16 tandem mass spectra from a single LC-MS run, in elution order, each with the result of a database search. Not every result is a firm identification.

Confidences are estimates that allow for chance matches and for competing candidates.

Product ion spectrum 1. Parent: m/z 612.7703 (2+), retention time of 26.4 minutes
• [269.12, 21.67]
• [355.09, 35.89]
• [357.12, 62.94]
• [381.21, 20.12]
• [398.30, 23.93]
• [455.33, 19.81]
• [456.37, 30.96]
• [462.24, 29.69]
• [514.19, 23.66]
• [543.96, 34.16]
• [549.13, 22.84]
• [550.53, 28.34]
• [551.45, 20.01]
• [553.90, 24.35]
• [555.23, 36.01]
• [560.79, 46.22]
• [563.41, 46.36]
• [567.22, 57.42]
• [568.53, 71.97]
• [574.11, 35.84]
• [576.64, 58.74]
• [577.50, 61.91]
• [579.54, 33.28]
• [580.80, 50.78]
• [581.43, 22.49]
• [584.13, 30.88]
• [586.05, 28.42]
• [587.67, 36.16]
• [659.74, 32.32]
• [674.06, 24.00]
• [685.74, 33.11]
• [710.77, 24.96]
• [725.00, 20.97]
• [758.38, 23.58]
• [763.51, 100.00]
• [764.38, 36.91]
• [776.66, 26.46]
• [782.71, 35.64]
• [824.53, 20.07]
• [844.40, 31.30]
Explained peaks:
381.21 y(3)
567.22 y(5)
763.51 y(7)
555.23 y(10)^2+
462.24 b(4)
844.40 b(8)
764.38 y(7) 13C
Top hit: DM[Oxidation]QAPVGEPQH
Confidence in the match: long shot
Other candidates: none
Measured neutral mass: 1223.526 Da

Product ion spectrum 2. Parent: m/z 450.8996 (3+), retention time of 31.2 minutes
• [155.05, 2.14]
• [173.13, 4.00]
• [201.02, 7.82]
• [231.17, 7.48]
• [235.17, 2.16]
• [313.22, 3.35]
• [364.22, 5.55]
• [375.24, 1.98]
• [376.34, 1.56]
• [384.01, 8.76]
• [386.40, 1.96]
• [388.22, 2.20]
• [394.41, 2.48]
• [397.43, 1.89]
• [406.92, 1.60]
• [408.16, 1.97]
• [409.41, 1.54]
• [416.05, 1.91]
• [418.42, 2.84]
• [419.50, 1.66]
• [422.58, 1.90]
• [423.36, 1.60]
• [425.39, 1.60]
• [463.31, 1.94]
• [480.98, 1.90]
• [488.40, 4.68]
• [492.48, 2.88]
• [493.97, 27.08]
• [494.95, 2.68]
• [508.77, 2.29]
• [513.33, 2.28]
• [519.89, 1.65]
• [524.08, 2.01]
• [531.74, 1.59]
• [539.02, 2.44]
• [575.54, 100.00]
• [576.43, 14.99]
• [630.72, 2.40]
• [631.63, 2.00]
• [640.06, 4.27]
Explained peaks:
493.97 y(9)^2+
575.54 y(10)^2+
384.01 y(10)^3+
640.06 y(11)^2+
201.02 b(2)
364.22 b(3)
524.08 b(10)^2+
173.13 a(2)
Top hit: AEYVGRGELAER at M+1
Confidence in the match: near certain
Other candidates: none
Calculated mass: 1348.6735 Da
Share of listed intensity explained: 65%
Measured neutral mass: 1349.677 Da (M+1 peak)

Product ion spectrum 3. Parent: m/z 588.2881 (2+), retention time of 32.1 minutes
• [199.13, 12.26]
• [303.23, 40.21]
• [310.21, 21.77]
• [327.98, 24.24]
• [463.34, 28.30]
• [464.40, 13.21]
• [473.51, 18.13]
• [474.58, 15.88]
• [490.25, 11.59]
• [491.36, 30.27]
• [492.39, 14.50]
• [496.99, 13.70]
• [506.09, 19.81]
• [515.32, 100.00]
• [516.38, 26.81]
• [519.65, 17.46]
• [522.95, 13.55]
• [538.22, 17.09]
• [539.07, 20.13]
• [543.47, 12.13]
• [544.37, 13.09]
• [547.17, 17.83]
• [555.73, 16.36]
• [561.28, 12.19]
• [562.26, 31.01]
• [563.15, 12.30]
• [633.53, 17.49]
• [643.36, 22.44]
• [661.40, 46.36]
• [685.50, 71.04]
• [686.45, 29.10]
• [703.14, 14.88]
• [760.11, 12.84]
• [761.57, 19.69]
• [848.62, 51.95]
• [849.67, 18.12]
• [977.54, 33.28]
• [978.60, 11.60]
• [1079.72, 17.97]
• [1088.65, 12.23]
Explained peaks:
303.23 y(3)
515.32 y(5)
685.50 y(7)
848.62 y(8)
977.54 y(9)
199.13 b(2)
491.36 b(4)
661.40 b(6)
310.21 b(3)-H2O
643.36 b(6)-H2O
463.34 a(4)
516.38 y(5) 13C
686.45 y(7) 13C
849.67 y(8) 13C
978.60 y(9) 13C
Top hit: PTEYVAPDGAR
Confidence in the match: near certain
Other candidates: none
Calculated mass: 1174.5619 Da
Share of listed intensity explained: 57%
Measured neutral mass: 1174.562 Da
Peptide ends: one end was not made by the enzyme

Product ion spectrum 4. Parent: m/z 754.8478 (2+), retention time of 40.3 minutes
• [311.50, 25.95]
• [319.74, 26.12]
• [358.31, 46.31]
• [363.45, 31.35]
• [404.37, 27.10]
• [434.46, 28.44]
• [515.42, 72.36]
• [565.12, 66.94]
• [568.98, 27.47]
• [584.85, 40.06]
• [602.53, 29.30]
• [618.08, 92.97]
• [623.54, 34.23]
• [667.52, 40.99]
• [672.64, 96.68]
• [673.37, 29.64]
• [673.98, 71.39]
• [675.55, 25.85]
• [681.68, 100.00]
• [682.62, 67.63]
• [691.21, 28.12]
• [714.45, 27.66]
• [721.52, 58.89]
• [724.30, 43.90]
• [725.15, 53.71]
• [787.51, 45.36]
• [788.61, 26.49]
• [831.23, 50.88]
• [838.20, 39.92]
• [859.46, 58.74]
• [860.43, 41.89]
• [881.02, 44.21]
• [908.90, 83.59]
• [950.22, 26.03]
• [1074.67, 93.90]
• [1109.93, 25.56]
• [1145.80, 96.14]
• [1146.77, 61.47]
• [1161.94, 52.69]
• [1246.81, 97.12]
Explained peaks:
363.45 y(3)
434.46 y(4)
721.52 y(7)
672.64 b(6)
787.51 b(7)
1074.67 b(10)
1145.80 b(11)
1246.81 b(12)
681.68 b(13)^2+
788.61 b(7) 13C
1146.77 b(11) 13C
Top hit: LSSRDLDTDAATDQ at M+1
Confidence in the match: likely
Other candidates: none
Measured neutral mass: 1507.681 Da (M+1 peak)

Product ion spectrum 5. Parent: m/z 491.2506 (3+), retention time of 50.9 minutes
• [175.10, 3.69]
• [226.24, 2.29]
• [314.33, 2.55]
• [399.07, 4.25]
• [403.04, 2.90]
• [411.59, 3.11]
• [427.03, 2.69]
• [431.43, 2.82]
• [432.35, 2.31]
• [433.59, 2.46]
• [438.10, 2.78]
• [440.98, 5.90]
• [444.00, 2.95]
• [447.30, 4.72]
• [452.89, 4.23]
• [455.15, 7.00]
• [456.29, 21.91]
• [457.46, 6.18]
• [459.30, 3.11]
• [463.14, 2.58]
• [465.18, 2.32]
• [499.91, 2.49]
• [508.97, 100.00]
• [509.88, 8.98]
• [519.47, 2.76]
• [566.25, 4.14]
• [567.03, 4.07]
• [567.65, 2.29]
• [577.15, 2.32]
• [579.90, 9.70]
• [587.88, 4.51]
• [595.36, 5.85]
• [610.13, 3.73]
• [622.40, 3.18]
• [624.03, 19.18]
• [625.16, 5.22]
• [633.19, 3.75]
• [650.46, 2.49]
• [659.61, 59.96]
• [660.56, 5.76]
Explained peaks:
595.36 y(5)
508.97 y(9)^2+
624.03 y(11)^2+
659.61 y(12)^2+
226.24 b(3)
456.29 b(5)
457.46 b(5) 13C
Top hit: GPADDPPKVAETFK
Confidence in the match: very likely
Other candidates: none
Calculated mass: 1470.7355 Da
Share of listed intensity explained: 63%
Measured neutral mass: 1470.730 Da
Peptide ends: one end was not made by the enzyme

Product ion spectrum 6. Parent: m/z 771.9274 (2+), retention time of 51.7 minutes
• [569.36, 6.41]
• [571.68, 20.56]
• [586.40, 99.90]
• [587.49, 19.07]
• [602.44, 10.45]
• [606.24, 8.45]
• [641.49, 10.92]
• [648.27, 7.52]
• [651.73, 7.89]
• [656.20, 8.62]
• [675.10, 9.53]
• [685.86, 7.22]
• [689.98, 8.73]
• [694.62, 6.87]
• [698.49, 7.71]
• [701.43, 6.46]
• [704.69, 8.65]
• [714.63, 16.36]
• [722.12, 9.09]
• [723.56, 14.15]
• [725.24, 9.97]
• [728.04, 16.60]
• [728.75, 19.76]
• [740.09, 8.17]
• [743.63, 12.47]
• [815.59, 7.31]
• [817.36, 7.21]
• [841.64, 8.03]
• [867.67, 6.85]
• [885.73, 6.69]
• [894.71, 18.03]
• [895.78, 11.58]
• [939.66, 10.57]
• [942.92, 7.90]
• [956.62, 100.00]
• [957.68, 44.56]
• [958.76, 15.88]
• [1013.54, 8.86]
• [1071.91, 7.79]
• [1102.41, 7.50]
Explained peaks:
586.40 y(6)
701.43 y(7)
841.64 b(9)
956.62 b(10)
1013.54 b(11)
569.36 y(6)-NH3
867.67 y(9)-H2O
698.49 y(14)-H2O^2+
587.49 y(6) 13C
957.68 b(10) 13C
Top hit: AGSRVSVAIDGPTVGR at M+1
Confidence in the match: near certain
Other candidates: none
Calculated mass: 1540.8322 Da
Share of listed intensity explained: 49%
Measured neutral mass: 1541.840 Da (M+1 peak)

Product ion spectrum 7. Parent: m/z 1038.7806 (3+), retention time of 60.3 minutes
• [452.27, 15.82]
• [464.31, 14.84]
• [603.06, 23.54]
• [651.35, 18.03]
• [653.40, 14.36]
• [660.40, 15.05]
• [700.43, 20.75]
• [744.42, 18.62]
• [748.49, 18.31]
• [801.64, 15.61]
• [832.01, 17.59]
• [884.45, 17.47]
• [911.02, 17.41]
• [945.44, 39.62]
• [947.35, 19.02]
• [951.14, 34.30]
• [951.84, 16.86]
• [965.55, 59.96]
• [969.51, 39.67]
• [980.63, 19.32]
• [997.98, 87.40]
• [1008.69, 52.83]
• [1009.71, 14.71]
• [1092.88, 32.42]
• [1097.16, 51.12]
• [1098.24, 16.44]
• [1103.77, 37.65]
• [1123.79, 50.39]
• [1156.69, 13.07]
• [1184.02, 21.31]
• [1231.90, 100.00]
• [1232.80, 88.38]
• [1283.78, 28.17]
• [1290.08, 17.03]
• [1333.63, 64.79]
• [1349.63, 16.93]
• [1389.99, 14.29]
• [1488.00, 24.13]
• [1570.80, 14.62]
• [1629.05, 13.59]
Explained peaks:
980.63 y(10)
660.40 y(13)^2+
744.42 y(15)^2+
911.02 y(18)^2+
1097.16 y(22)^2+
1231.90 y(25)^2+
951.84 y(29)^3+
748.49 b(16)-H2O^2+
Top hit: FGGSTSDPTAEAGDGYLPAHDSSEETSAGSGR at M+1
Confidence in the match: very likely
Other candidates: none
Calculated mass: 3112.3130 Da
Share of listed intensity explained: 21%
Measured neutral mass: 3113.320 Da (M+1 peak)

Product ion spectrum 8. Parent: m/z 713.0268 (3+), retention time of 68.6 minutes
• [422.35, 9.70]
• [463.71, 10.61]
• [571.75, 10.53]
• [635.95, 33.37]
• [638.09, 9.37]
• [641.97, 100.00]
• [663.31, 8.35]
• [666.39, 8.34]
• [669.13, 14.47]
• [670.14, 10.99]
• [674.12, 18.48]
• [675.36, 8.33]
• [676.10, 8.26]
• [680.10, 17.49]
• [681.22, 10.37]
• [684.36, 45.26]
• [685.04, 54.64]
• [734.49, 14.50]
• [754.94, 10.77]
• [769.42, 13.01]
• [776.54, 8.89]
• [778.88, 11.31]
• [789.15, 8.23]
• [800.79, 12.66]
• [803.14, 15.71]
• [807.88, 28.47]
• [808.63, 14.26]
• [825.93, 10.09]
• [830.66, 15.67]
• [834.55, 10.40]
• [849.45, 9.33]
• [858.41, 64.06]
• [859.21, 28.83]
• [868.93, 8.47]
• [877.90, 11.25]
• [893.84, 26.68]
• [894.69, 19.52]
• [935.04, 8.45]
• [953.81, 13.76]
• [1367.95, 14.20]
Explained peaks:
571.75 y(10)^2+
635.95 y(11)^2+
684.36 y(12)^2+
807.88 y(14)^2+
858.41 y(15)^2+
893.84 y(16)^2+
422.35 b(4)
769.42 b(7)
641.97 b(12)^2+ or y(17)^3+
Top hit: VNHATFVPETDAYRGMISK at M+1
Confidence in the match: near certain
Other candidates: none
Calculated mass: 2135.0470 Da
Share of listed intensity explained: 44%
Measured neutral mass: 2136.059 Da (M+1 peak)

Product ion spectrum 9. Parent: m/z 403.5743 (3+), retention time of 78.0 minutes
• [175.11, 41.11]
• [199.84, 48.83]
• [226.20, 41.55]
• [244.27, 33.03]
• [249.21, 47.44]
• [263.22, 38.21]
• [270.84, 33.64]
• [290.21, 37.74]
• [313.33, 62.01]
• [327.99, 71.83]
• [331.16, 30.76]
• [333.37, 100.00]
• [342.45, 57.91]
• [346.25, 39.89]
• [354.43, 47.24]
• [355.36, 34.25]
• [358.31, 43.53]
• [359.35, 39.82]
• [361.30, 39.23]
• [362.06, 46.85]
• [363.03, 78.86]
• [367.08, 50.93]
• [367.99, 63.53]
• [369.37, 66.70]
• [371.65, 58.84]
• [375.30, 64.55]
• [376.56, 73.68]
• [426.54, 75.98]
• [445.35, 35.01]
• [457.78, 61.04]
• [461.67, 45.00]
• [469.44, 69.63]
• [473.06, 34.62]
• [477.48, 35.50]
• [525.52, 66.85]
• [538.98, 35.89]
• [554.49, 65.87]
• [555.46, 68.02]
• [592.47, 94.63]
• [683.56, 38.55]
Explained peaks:
244.27 y(2)
554.49 y(6)
683.56 y(7)
342.45 y(7)^2+
313.33 b(3)
426.54 b(4)
525.52 b(5)
327.99 b(6)^2+
Top hit: ALQLVEGVPGPK at M+1
Confidence in the match: near certain
Other candidates: none
Calculated mass: 1206.6972 Da
Share of listed intensity explained: 22%
Measured neutral mass: 1207.701 Da (M+1 peak)

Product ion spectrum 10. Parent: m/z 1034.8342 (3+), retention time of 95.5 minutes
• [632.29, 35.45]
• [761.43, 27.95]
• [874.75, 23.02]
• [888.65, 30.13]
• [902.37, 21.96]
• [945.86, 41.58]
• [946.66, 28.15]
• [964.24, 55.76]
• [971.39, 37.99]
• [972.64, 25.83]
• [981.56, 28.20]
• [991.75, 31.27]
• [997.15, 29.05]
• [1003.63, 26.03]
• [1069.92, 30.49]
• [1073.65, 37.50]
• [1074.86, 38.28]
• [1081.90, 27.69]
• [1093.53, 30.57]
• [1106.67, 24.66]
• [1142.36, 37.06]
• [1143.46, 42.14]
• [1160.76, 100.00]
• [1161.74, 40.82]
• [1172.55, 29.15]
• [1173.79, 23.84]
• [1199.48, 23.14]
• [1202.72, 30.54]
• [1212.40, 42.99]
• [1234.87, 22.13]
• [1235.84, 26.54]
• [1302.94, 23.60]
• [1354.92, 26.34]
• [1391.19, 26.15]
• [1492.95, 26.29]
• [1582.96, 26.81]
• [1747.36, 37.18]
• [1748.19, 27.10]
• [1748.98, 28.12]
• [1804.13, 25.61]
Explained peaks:
632.29 y(5)
761.43 y(6)
945.86 y(8)
1073.65 y(9)
1160.76 y(10)
1354.92 y(12)
1582.96 y(14)
964.24 y(17)^2+
1302.94 b(12)
1804.13 b(17)
971.39 b(18)^2+
902.37 b(8) or b(17)^2+
946.66 y(8) 13C
1161.74 y(10) 13C
Top hit: LSSLEDRTSALESEVEGHSQALETLNER at M+2
Confidence in the match: very likely
Other candidates: LSSLEDRTSALESEVEGHSQ[Deamidated]ALETLNER at M+1, long shot
Calculated mass: 3099.4956 Da
Share of listed intensity explained: 41%
Measured neutral mass: 3101.481 Da (M+2 peak)

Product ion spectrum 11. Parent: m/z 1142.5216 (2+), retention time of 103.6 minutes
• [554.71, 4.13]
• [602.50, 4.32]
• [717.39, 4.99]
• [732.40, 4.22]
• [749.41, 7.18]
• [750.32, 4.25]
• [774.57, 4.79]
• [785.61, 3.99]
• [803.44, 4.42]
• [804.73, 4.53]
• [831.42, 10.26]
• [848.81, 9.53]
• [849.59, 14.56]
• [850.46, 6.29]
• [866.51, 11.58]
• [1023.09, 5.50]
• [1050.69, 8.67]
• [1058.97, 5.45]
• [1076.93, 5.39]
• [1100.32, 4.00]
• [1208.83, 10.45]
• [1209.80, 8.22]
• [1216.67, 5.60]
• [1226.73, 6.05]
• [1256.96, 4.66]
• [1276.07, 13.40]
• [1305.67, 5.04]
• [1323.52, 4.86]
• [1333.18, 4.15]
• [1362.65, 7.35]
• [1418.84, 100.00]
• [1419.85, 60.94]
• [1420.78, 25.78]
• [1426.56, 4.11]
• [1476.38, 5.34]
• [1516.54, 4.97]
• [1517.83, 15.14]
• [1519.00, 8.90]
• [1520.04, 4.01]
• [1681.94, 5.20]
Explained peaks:
602.50 y(5)
717.39 y(6)
774.57 y(7)
1050.69 y(9)
1208.83 y(11)
1418.84 y(13)
1517.83 y(14)
866.51 b(8)
749.41 b(7)-H2O
849.59 b(8)-NH3
1216.67 b(12)-H2O
850.46 b(8)-NH3 13C
1209.80 y(11) 13C
1419.85 y(13) 13C
1519.00 y(14) 13C
Top hit: NSDDATYVPISAFEGDNIAER
Confidence in the match: very likely
Other candidates: none
Calculated mass: 2283.0291 Da
Share of listed intensity explained: 63%
Measured neutral mass: 2283.029 Da
Peptide ends: one end was not made by the enzyme

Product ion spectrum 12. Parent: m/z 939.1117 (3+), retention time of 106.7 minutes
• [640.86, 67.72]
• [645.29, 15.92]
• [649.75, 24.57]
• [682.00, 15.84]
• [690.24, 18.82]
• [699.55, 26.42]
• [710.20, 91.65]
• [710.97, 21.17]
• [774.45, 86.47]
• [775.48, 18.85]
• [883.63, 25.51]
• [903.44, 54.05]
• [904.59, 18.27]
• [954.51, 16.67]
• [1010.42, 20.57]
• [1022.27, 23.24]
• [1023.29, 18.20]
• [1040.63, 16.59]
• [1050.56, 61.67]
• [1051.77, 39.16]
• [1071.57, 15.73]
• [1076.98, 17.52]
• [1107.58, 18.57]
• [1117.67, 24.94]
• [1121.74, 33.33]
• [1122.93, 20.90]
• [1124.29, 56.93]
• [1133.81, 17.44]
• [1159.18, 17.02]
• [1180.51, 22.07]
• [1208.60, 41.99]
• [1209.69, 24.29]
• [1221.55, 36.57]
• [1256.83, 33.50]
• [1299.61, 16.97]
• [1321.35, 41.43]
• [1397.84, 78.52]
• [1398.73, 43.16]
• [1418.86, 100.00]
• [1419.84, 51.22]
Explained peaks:
774.45 y(7)
903.44 y(8)
1050.56 y(9)
1121.74 y(10)
1208.60 y(11)
1418.86 y(13)
710.20 y(13)^2+
649.75 b(11)^2+
1397.84 b(12)
699.55 b(12)^2+
883.63 b(16)^2+
1221.55 b(22)^2+
1256.83 b(23)^2+
1321.35 b(24)^2+
1117.67 b(10)-H2O
1107.58 b(20)^2+ or a(10)
775.48 y(7) 13C
904.59 y(8) 13C
1122.93 y(10) 13C
1209.69 y(11) 13C
1398.73 b(12) 13C
1419.84 y(13) 13C
Top hit: QVRFN[Deamidated]SDDATYVPISAFEGDNIAER
Confidence in the match: toss-up
Other candidates: Q[Deamidated]VRFNSDDATYVPISAFEGDNIAER, long shot
Measured neutral mass: 2814.313 Da

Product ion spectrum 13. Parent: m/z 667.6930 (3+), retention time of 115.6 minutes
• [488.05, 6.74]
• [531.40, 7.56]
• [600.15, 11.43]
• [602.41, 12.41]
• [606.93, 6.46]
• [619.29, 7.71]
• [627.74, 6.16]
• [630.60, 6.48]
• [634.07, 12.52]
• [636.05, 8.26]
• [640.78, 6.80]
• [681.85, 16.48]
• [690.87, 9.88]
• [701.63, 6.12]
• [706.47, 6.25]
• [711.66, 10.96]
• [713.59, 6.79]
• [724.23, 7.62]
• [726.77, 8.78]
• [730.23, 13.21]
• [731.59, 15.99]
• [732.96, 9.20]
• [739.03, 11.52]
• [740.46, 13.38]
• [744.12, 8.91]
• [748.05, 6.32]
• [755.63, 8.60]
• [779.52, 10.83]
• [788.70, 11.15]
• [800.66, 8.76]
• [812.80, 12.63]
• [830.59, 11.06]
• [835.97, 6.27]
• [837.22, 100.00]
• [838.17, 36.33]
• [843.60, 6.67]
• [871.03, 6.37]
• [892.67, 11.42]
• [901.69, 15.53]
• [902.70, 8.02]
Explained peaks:
531.40 y(5)
602.41 y(6)
843.60 y(8)
600.15 y(11)^2+
681.85 y(12)^2+
739.03 y(13)^2+
788.70 y(14)^2+
837.22 y(15)^2+
901.69 y(16)^2+
636.05 b(11)^2+
730.23 y(7) or y(13)-H2O^2+
Top hit: TPEPVDYLIELKADAAVR at M+1
Confidence in the match: near certain
Other candidates: none
Calculated mass: 1999.0626 Da
Share of listed intensity explained: 43%
Measured neutral mass: 2000.057 Da (M+1 peak)

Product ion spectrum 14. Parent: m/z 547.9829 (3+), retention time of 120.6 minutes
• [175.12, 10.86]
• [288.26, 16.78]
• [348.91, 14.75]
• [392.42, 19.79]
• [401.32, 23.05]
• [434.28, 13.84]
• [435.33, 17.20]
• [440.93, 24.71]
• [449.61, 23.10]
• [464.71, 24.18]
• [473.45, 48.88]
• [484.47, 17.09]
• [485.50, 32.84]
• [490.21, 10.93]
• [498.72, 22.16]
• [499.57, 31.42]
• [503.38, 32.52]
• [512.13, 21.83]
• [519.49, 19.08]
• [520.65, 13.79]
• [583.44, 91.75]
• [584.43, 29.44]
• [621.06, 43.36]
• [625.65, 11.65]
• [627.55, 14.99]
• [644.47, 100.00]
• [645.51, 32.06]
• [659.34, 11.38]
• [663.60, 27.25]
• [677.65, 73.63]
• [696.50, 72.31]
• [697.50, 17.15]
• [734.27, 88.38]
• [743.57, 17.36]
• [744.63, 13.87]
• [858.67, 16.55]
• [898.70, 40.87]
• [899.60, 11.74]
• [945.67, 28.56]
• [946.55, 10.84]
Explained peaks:
175.12 y(1)
288.26 y(2)
401.32 y(3)
644.47 y(5)
743.57 y(6)
858.67 y(7)
945.67 y(8)
473.45 y(8)^2+
484.47 b(4)
583.44 b(5)
696.50 b(6)
348.91 b(6)^2+
392.42 b(7)^2+
898.70 b(8)
499.57 b(9)^2+
621.06 b(11)^2+
677.65 b(12)^2+
734.27 b(13)^2+
440.93 b(8)-H2O^2+
584.43 b(5) 13C
645.51 y(5) 13C
697.50 b(6) 13C
899.60 b(8) 13C
946.55 y(8) 13C
Top hit: RLVDVISDVNELIR at M+1
Confidence in the match: near certain
Other candidates: none
Calculated mass: 1639.9257 Da
Share of listed intensity explained: 74%
Measured neutral mass: 1640.927 Da (M+1 peak)

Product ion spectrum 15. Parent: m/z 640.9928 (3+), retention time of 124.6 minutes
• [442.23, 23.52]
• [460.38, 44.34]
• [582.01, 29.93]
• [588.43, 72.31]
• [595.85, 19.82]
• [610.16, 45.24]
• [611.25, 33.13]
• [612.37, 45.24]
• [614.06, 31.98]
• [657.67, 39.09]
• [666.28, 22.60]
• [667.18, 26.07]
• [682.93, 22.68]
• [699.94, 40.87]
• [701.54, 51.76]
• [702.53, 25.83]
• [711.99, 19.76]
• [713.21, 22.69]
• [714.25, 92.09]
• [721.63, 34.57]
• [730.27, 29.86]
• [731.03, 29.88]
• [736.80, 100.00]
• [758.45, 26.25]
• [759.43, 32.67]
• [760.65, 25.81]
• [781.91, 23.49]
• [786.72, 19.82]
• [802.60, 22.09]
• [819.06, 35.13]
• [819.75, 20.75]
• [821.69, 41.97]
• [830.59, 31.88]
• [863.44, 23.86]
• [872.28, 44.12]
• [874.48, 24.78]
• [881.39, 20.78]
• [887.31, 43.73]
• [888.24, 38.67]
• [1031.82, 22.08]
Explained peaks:
460.38 y(4)
588.43 y(5)
701.54 y(6)
802.60 y(7)
881.39 y(15)^2+
759.43 b(7)
610.16 b(11)^2+
667.18 b(12)^2+
887.31 b(16)^2+
442.23 b(5)-H2O
731.03 b(13)^2+ or y(12)^2+
702.53 y(6) 13C
Top hit: SAATEWLEN[Deamidated]DTIQSLLK at M+1
Confidence in the match: likely
Other candidates: none
Measured neutral mass: 1919.957 Da (M+1 peak)

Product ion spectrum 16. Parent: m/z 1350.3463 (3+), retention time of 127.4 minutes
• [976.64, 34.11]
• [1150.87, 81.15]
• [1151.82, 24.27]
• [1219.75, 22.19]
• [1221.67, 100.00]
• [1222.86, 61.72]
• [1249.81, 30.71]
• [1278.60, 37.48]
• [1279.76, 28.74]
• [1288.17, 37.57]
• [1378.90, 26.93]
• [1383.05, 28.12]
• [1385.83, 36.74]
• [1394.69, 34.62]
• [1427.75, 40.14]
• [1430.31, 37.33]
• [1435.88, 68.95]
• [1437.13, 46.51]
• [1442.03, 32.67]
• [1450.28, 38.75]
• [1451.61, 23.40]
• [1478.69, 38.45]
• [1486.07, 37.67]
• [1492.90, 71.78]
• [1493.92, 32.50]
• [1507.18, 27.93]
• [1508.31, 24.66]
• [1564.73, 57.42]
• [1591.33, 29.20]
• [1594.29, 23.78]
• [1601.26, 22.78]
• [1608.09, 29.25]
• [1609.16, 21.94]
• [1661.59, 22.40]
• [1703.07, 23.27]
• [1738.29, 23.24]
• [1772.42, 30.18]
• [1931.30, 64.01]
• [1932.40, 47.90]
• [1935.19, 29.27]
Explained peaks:
1150.87 y(11)
1221.67 y(12)
1435.88 y(14)
1507.18 y(15)
1608.09 y(16)
1278.60 y(24)^2+
1378.90 b(12)
1492.90 b(13)
1703.07 b(15)
1931.30 b(17)
1564.73 b(28)^2+
1151.82 y(11) 13C
1222.86 y(12) 13C
1493.92 b(13) 13C
1508.31 y(15) 13C
1609.16 y(16) 13C
1932.40 b(17) 13C
Top hit: SEAMRSFELVEVNPILDEHNETATLATELAASAFGKR at M+2
Confidence in the match: likely
Other candidates: SEAMRSFELVEVNPILDEHN[Deamidated]ETATLATELAASAFGKR at M+1, long shot
Measured neutral mass: 4048.017 Da (M+2 peak)

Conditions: Organism of origin: Haloferax volcanii. The study maps the protein-protein interaction network of archaeal translation initiation factors and RNA polymerase subunits in Haloferax volcanii. N-terminally His6-tagged baits were overproduced in deletion or wild-type strains, affinity isolated under high salt, and co-isolated proteins identified by LC-MS/MS, with DHFR-overproducing and empty-vector strains as negative controls, in three biological replicates. Nickel-chelating Sepharose affinity eluates dialyzed, trypsin digested, C18 desalted; nanoLC on 50 cm C18 column, Orbitrap Velos Pro, data-dependent CID or HCD MS/MS; Proteome Discoverer SEQUEST search. Sample details: material: cytoplasmic extract, nickel affinity eluate; extract: His6-tag co-affinity isolation, tryptic digest. The proteins were cleaved with trypsin. How were the spectra acquired? On LTQ Orbitrap Velos, using CID. MS2 resolution: low (0.5 m/z tolerance).